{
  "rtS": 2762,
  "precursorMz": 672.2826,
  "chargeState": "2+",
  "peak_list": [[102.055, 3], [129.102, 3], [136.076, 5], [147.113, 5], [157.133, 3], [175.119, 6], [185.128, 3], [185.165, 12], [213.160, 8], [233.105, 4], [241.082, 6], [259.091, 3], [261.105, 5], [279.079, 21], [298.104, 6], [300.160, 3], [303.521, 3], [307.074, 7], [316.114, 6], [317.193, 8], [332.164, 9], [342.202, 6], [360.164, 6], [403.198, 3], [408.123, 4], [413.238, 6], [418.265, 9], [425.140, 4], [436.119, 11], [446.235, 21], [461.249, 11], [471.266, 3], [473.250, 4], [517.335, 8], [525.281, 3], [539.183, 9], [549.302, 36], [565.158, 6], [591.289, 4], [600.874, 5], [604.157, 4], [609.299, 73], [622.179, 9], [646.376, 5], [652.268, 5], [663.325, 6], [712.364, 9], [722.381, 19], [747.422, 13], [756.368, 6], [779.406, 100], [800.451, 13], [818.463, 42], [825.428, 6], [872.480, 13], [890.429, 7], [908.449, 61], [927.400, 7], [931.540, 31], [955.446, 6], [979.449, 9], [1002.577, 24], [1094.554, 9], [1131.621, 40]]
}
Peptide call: C(pyrocam)YEEGLYEAAR (75%)
Measured neutral mass: 1342.551 Da
Peak labels: 102.055: immonium E, 136.076: immonium Y, 175.119: y1, 241.082: EE-H2O internal, 259.091: EE internal, 279.079: a2, 298.104: EEG-H2O internal, 307.074: b2, 316.114: EEG internal, 317.193: y3, 408.123: a3, 436.119: b3, 446.235: y4, 565.158: b4, 591.289: y5-H2O, 609.299: y5, 622.179: b5, 722.381: y6, 779.406: y7, 890.429: y8-H2O, 908.449: y8

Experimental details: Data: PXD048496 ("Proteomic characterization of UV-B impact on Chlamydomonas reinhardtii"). Sample from Chlamydomonas reinhardtii. Enzyme used for proteolysis: trypsin. The experiment used Q Exactive HF as its mass spectrometer.